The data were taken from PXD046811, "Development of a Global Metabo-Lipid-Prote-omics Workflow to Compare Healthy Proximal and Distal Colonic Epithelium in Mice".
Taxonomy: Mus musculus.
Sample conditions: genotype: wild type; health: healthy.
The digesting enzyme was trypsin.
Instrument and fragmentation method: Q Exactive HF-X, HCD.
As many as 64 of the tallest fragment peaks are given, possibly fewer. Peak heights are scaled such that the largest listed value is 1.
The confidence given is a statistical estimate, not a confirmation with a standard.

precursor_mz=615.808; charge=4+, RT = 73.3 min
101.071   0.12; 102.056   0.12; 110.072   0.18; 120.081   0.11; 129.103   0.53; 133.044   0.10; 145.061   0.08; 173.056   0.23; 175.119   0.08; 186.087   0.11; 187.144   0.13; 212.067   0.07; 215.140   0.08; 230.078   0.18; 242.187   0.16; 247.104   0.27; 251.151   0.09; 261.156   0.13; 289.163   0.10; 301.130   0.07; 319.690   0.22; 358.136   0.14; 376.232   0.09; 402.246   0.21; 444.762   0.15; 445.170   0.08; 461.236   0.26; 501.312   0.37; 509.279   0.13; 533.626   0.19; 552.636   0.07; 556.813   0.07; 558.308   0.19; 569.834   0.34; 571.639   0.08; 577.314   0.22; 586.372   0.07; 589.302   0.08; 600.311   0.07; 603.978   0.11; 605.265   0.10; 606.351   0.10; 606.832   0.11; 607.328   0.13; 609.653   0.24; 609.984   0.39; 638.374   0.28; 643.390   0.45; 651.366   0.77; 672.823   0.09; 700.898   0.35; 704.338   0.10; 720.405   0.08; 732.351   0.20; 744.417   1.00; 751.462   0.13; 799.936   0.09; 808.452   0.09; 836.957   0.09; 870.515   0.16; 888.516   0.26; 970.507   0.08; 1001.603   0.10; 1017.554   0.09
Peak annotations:
* 261.156 = y2
* 461.236 = y4
* 732.351 = y7
* 242.187 = b2
* 556.813 = b10^2
* 606.351 = b11^2
* 720.405 = b13^2
* 129.103 = y1-H2O
* 600.311 = y6-NH3
* 102.056 = Imm-E
* 133.044 = Imm-C(cam)
Top hit: KIPSLKVDC(cam)AVLDC(cam)EDGVAENK
How sure: very likely, 90%
Formula: C103H174N28O37S2
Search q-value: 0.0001
From protein: Citramalyl-CoA lyase, mitochondrial (Clybl, Q8R4N0)
Protein's organism: Mus musculus
Precursor neutral mass: 2459.203 Da
Likely interfering peptide: TLM(ox)NLGGLAVAR (2+), giving y1 175.119, b2 215.140, y6 586.372, b5 589.302, y7 643.390, y9 870.515, y10 1017.554